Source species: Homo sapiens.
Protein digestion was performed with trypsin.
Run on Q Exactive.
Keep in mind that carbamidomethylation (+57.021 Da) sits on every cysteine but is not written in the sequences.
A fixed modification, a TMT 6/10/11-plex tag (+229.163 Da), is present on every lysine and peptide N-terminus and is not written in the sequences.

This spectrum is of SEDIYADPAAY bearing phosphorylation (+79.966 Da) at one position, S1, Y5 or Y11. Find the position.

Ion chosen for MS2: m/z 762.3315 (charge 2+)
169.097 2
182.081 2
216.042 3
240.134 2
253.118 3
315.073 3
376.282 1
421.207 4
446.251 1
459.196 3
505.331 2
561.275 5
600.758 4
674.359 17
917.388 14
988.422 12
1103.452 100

Looking at b2 at 446.251, b3 at 561.275 and b4 at 674.359, the match is with Y5, not with S1. Putting the modification on Y5 matches b5 at 917.388, b6 at 988.422 and b7 at 1103.452; putting it on Y11 does not. The modification is on Y5: SEDIY(+79.97)ADPAAY.

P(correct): 99%
Matched peaks: b7 = 1103.452 | b4 = 674.359 | b5 = 917.388 | b6 = 988.422 | b3 = 561.275 | y4 = 421.207 | internal Y(+79.97)A = 315.073 | y2 = 253.118 | imm(Y(ph)) = 216.042 | internal PA = 169.097 | internal PAA = 240.134 | y1 = 182.081 | b2 = 446.251